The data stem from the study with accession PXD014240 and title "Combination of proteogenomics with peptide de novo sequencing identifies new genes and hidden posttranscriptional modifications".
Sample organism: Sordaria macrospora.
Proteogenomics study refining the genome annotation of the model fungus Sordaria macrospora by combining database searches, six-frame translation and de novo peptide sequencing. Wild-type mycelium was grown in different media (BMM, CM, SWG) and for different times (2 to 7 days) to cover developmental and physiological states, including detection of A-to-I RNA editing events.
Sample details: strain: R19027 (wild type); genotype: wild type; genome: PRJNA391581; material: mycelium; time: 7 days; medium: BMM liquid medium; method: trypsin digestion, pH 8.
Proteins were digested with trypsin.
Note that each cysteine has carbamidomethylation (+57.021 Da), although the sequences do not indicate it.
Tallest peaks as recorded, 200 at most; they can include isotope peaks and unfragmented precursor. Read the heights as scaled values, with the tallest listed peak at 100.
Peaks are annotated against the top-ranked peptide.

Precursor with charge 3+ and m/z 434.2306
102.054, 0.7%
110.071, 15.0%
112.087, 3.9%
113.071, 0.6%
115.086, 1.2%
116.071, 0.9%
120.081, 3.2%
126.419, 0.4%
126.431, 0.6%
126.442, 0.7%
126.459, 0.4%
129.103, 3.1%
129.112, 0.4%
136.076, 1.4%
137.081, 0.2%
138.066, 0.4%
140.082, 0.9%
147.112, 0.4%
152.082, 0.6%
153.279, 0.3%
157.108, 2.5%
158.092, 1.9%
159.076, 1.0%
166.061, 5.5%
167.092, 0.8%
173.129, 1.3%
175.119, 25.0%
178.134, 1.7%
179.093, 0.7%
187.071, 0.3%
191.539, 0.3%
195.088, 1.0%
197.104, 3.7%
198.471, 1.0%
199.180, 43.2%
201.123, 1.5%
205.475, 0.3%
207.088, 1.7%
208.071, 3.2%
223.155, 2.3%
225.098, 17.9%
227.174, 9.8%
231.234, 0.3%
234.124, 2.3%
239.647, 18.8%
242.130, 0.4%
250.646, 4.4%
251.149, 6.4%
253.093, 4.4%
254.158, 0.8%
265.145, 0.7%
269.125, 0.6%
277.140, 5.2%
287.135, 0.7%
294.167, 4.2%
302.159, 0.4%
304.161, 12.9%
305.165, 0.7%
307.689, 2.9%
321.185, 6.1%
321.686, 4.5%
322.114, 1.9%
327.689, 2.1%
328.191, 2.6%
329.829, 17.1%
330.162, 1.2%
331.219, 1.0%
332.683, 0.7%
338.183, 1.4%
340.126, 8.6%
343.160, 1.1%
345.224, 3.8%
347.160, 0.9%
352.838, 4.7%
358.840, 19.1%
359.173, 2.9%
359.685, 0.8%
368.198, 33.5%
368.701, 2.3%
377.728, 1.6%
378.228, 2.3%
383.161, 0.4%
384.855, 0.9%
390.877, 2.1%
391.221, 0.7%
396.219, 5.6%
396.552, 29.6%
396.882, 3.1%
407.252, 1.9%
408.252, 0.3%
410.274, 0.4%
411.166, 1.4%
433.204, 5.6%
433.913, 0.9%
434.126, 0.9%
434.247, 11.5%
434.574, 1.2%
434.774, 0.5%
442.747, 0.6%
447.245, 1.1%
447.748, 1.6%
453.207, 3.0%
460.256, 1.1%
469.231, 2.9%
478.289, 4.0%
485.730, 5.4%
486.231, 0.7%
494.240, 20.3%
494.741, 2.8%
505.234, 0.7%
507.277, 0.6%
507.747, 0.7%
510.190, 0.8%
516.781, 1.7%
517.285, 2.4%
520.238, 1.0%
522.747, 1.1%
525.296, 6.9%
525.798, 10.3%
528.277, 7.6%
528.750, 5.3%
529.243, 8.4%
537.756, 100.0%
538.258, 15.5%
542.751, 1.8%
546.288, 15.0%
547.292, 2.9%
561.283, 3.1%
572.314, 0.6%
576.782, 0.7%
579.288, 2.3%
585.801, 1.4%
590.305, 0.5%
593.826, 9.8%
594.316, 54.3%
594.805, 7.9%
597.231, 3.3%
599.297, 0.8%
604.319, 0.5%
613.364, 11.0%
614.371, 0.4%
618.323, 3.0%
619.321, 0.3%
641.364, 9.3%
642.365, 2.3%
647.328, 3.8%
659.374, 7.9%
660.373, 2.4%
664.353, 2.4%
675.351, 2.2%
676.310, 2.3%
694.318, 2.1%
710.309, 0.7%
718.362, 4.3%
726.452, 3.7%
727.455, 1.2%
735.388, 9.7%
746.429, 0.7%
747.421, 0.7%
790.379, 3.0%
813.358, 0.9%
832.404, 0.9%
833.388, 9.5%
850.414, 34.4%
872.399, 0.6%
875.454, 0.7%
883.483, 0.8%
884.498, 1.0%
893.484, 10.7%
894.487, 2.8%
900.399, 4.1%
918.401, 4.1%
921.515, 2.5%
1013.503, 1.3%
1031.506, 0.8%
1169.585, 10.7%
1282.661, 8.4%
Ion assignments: 175.119 y1 +R; 331.219 y2 +R; 478.289 y3 +F; 239.647 y3++; 664.353 y5 +GE; 332.683 y5++; 735.388 y6 +A; 368.198 y6++; 850.414 y7 +D; 494.240 y8++ +H; 329.829 y8+++; 537.756 y9++ +S; 358.840 y9+++; 227.174 b2 +LL; 485.730 b9++; 157.108 y1-H2O; 158.092 y1-NH3; 590.305 y4-NH3; 647.328 y5-NH3; 718.362 y6-NH3; 359.685 y6-NH3++; 832.404 y7-H2O; 833.388 y7-NH3; 528.750 y9-H2O++; 529.243 y9-NH3++; 1169.585 y10-H2O; 199.180 a2; 159.076 int(DA-CO); 173.129 int(LS-CO); 187.071 int(DA); 197.104 int(SH-CO); 201.123 int(LS); 207.088 int(SH-H2O); 225.098 int(SH); 253.093 int(HD); 322.114 int(SHD-H2O); 338.183 int(LSH); 340.126 int(SHD); 453.207 int(LSHD); 102.054 immonium E; 110.071 immonium H; 112.087 immonium R-NH3; 120.081 immonium F; 129.112 immonium R; 330.162 y8+++ 13C; 359.173 y9+++ 13C; 368.701 y6++ 13C; 486.231 b9++ 13C; 494.741 y8++ 13C; 538.258 y9++ 13C
Possible identities:
#1 LLSHDAGEFRR (almost certain)
Calculated monoisotopic mass: 1299.6684 Da | Precursor mass error: +1.2 ppm | Backbone bonds with an ion: 8 of 10 | Source protein: DUF7779 domain-containing protein (SMACR_12621, A0A8S8ZJB1) | Protein's organism: Sordaria macrospora | Neutral mass: 1299.670 Da | Cleavage: one end was not made by the enzyme | Order taken from the database: G7-E8